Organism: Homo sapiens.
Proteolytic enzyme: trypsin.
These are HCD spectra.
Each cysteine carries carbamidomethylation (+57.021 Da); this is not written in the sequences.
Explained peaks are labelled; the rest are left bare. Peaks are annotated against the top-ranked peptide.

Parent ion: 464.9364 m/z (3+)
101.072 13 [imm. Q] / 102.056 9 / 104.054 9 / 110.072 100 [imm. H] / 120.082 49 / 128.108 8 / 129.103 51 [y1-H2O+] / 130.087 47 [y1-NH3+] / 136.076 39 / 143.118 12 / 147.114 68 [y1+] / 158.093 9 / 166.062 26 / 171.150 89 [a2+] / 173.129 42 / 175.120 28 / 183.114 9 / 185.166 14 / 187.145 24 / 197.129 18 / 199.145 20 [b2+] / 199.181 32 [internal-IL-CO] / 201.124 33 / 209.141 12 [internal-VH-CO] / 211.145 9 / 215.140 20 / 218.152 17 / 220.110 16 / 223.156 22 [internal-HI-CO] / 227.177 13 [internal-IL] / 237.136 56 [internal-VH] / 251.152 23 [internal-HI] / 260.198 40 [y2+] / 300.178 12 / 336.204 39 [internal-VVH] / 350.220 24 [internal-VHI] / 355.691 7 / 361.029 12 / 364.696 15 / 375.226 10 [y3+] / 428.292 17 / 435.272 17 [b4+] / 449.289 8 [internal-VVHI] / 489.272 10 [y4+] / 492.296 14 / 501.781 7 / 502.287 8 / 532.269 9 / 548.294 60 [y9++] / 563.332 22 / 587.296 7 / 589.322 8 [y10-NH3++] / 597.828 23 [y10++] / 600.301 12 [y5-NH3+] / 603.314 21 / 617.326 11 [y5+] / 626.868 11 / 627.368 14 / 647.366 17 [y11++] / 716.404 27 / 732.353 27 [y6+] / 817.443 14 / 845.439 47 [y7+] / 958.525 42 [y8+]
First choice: VVVHILDQNDLK, 0.99
Molecular formula: C62H105N17O19 | Explained intensity: 61% | Protein's organism: Homo sapiens | Residues the ladder does not order: none